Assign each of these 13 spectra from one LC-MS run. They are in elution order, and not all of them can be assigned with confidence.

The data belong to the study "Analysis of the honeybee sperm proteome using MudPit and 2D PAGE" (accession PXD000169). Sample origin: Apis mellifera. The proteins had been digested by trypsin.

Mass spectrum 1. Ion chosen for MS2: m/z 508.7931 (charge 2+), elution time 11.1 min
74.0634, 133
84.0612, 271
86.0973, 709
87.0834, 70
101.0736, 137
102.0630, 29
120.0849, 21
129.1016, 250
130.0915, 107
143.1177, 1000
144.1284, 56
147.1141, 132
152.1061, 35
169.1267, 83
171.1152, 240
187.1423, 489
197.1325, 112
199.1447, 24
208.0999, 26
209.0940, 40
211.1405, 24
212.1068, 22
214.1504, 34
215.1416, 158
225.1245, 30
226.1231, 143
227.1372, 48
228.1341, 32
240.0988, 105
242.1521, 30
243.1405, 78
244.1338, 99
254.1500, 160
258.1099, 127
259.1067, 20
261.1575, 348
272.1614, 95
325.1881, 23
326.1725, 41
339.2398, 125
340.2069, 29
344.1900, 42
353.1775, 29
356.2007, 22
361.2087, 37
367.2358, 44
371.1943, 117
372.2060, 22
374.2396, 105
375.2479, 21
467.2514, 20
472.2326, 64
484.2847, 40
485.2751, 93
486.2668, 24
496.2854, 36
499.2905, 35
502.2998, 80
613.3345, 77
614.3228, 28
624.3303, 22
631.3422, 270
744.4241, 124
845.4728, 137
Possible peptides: none found

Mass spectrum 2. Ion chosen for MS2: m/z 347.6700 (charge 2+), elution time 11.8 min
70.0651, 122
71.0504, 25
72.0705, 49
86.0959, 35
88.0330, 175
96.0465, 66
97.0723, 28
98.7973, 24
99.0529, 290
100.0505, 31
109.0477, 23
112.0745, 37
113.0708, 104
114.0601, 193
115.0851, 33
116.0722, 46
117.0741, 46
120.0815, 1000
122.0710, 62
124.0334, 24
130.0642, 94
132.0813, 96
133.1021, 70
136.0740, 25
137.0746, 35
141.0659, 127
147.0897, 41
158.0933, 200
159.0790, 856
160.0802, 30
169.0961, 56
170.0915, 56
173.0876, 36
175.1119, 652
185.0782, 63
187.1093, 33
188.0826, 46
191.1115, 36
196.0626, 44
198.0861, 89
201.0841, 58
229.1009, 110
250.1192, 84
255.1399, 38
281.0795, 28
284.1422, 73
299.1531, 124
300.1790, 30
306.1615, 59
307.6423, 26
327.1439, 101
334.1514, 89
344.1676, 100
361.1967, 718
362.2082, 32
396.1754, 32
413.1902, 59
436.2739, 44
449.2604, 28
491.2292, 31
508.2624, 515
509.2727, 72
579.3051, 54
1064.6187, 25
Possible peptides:
  SSTGNTK (prob. 40%)
Fragment matches: 362.2082 is y3

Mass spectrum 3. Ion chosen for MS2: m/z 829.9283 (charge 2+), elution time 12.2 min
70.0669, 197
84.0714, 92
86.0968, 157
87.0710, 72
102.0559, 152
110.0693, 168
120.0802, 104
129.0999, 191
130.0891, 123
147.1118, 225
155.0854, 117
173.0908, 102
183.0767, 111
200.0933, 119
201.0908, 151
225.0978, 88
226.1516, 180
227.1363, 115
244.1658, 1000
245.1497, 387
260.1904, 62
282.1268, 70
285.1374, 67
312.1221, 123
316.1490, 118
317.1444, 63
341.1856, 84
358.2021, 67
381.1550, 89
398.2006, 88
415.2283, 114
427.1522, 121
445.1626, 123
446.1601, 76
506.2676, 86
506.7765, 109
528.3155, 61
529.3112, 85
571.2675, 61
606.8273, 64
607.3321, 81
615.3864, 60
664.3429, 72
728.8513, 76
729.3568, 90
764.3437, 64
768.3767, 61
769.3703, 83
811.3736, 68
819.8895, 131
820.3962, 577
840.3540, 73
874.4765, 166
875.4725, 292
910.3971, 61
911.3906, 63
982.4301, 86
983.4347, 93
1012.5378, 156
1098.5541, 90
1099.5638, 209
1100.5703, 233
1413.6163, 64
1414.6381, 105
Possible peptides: none found

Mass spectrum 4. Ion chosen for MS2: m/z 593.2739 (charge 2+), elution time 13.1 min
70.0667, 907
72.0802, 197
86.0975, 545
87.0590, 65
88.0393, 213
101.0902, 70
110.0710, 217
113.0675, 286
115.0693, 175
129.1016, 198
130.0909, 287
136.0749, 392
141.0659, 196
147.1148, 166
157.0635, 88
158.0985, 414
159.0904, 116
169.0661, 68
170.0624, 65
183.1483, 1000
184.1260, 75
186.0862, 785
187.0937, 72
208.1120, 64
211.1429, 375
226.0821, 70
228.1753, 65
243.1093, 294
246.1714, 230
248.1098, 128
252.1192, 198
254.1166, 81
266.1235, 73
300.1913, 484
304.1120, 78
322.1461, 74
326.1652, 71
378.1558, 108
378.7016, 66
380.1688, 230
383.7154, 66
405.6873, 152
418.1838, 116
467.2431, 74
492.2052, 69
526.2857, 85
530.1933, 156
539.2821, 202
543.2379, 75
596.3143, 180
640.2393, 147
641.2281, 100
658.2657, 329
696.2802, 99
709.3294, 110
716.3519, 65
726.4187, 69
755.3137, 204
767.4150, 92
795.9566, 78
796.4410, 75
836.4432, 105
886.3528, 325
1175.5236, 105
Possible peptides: unassigned

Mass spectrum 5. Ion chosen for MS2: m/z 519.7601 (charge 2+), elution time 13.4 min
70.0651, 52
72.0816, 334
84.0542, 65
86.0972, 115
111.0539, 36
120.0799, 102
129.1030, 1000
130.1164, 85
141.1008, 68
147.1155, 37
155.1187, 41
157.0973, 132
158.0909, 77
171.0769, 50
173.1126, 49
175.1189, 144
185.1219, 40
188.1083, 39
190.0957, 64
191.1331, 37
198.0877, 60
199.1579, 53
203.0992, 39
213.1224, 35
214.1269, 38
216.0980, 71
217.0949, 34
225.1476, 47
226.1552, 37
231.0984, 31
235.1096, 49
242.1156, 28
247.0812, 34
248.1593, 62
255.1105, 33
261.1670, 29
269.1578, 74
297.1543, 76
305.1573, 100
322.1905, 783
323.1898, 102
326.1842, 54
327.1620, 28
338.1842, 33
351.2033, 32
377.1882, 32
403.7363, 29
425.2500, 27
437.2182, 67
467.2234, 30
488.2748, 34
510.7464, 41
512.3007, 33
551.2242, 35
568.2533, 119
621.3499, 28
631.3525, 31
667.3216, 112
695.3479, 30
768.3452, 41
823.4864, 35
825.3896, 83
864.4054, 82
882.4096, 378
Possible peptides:
  GVGGTVMDFR (prob. 90%)
Chemical formula: C44H71N13O14S; Matched intensity: 66%; Organism: Apis mellifera; Order taken from the database: G1-V2, G4-T5
Fragment matches: 175.1189 is y1; 322.1905 is y2; 437.2182 is y3; 568.2533 is y4; 667.3216 is y5; 825.3896 is y7; 882.4096 is y8; 157.0973 is b2; 864.4054 is b9; 158.0909 is y1-NH3; 305.1573 is y2-NH3; 551.2242 is y4-NH3; 129.1030 is a2; 510.7464 is precursor-H2O(2+); 198.0877 is internal GGT-H2O; 216.0980 is internal GGT; 72.0816 is immonium V; 120.0799 is immonium F; 323.1898 is y2 M+1

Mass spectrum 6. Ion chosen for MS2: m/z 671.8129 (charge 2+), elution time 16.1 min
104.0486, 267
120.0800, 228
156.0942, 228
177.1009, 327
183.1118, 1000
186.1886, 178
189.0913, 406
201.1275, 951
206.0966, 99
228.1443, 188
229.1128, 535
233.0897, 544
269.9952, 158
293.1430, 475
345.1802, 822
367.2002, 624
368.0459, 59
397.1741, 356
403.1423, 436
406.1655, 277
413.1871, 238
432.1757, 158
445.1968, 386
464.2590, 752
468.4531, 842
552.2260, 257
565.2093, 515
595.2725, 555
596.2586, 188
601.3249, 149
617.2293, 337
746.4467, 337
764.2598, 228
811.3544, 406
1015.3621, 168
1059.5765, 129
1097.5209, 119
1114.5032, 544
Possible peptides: none found

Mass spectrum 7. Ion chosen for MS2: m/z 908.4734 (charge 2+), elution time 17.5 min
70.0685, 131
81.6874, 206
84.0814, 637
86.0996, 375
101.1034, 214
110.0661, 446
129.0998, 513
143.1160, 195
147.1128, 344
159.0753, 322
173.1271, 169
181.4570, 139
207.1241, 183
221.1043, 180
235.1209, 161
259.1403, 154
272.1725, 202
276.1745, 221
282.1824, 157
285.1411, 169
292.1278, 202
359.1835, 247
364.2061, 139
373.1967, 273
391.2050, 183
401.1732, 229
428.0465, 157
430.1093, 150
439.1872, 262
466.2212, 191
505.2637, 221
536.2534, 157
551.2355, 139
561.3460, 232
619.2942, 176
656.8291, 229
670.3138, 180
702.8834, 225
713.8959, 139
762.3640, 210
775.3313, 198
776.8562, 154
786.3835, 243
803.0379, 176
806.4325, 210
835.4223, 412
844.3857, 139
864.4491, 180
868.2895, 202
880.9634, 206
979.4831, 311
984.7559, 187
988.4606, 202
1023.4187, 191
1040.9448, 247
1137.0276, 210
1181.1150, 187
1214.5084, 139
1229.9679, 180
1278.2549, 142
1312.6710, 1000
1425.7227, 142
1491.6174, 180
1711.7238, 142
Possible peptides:
  KFDIPHVDTSDTTLVK (prob. 90%)
Chemical formula: C81H130N20O27; Matched intensity: 39%; Organism: Apis mellifera; Order taken from the database: K1-F2, P5-V7, T9-D11, T12-V15
Fragment matches: 147.1128 is y1; 561.3460 is y5; 864.4491 is y8; 979.4831 is y9; 1312.6710 is y12; 656.8291 is y12(2+); 1425.7227 is y13; 276.1745 is b2; 391.2050 is b3; 835.4223 is b15(2+); 129.0998 is y1-H2O; 762.3640 is y14-NH3(2+); 259.1403 is b2-NH3; 373.1967 is b3-H2O; 619.2942 is b11-H2O(2+); 670.3138 is b12-NH3(2+); 776.8562 is b14-H2O(2+); 101.1034 is a1; 84.0814 is immonium K-NH3

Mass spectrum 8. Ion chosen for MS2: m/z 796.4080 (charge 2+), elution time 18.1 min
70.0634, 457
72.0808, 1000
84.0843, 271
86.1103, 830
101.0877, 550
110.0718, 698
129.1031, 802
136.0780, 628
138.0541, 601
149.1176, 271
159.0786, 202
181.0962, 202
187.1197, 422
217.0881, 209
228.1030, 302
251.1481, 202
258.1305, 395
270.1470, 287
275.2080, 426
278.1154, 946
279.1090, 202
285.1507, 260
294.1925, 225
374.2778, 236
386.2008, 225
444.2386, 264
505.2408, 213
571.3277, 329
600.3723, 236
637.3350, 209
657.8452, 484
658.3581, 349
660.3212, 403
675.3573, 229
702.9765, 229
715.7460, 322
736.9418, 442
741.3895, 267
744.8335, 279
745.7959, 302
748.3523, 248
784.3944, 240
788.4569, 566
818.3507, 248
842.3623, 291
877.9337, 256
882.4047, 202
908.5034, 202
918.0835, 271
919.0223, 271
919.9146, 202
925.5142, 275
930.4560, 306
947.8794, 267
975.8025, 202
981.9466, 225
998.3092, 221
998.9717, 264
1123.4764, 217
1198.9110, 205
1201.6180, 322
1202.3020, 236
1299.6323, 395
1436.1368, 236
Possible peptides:
  YNIFEHLEGDVKK (prob. 95%)
Chemical formula: C73H110N18O22; Matched intensity: 35%; Organism: Apis mellifera; Order taken from the database: Y1-N2, F4-E5, E8-D10
Fragment matches: 275.2080 is y2; 374.2778 is y3; 675.3573 is y6; 788.4569 is y7; 925.5142 is y8; 1201.6180 is y10; 657.8452 is y11(2+); 278.1154 is b2; 129.1031 is y1-H2O; 658.3581 is y6-NH3; 908.5034 is y8-NH3; 1299.6323 is b11-H2O; 72.0808 is immonium V; 110.0718 is immonium H; 136.0780 is immonium Y

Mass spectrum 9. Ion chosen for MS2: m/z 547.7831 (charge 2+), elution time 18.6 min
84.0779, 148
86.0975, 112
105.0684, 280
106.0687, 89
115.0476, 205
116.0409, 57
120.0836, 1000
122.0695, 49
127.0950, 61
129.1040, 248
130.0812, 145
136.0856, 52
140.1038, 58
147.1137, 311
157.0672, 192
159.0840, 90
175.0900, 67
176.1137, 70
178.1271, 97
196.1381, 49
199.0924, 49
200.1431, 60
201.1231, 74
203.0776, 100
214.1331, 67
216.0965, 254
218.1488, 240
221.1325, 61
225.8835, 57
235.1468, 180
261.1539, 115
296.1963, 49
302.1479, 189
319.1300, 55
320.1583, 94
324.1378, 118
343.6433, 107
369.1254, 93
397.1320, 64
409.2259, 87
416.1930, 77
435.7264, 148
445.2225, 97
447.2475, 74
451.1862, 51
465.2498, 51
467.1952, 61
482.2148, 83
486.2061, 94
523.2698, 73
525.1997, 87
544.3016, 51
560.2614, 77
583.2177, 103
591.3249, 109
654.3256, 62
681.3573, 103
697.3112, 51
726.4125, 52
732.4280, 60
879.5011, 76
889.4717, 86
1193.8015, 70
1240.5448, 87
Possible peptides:
  SQFTALWNK (prob. 90%)
Chemical formula: C51H75N13O14; Matched intensity: 32%; Organism: Apis mellifera; Order taken from the database: S1-Q2, T4-L6
Fragment matches: 147.1137 is y1; 261.1539 is y2; 447.2475 is y3; 732.4280 is y6; 879.5011 is y7; 216.0965 is b2; 129.1040 is y1-H2O; 130.0812 is y1-NH3; 86.0975 is immonium L/I; 120.0836 is immonium F

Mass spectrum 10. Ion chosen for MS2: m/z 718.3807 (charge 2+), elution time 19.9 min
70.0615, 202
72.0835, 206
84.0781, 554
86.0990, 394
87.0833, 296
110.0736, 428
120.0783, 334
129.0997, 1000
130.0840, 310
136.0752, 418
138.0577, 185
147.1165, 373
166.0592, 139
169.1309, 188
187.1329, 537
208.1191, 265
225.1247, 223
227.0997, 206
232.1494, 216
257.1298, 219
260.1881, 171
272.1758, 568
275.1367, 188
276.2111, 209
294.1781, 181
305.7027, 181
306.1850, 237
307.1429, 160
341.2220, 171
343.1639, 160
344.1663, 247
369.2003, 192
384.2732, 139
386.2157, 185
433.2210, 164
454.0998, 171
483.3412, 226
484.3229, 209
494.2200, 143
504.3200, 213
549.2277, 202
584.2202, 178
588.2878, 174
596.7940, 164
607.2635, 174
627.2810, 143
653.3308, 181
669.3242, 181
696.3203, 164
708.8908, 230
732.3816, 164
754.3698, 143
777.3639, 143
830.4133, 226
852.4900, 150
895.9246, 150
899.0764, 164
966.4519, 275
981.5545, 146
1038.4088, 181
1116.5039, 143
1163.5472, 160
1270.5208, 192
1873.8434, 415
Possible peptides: unassigned

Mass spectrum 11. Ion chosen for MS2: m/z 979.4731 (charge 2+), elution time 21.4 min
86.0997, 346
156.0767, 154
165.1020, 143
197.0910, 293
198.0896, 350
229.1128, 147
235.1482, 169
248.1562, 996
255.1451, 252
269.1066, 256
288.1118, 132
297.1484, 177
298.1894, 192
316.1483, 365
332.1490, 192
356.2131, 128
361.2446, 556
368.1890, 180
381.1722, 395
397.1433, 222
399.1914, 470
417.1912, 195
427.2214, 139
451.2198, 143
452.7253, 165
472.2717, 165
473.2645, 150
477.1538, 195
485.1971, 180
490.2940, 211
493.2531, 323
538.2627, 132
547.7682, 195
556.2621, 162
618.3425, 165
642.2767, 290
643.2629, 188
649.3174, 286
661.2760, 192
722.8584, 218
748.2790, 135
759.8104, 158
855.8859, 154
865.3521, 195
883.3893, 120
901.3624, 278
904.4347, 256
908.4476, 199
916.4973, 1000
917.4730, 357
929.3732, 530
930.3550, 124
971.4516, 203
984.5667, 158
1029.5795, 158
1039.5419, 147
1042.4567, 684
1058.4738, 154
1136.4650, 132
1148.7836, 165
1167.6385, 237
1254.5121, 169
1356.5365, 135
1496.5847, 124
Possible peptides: no confident match

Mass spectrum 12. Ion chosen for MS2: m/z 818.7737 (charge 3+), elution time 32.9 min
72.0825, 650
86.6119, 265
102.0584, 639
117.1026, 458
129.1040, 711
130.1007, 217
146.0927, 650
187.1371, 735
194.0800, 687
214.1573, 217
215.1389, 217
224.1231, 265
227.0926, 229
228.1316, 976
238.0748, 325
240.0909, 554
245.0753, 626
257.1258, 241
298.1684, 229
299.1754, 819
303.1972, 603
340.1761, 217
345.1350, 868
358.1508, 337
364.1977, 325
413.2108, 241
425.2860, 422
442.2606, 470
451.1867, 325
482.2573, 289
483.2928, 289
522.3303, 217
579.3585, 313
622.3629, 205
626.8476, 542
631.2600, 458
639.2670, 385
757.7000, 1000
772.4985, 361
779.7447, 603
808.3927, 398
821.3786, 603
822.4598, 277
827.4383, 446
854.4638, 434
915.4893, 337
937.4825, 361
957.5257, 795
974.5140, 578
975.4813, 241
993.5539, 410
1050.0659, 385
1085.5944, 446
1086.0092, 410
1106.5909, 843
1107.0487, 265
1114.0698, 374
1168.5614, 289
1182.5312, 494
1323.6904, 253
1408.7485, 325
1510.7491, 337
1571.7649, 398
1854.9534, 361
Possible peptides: none found

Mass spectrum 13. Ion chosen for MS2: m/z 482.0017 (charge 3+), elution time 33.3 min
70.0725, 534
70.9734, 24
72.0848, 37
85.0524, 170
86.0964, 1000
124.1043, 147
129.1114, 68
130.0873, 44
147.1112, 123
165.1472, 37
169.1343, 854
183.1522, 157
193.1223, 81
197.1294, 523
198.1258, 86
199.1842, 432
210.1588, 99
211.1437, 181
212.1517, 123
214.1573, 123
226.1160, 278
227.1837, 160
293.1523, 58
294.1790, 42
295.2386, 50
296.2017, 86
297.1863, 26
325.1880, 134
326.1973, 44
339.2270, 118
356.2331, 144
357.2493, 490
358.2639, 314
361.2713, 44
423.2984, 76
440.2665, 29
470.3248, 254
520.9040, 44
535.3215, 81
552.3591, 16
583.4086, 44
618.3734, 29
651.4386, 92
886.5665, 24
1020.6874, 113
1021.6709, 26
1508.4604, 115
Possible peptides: unknown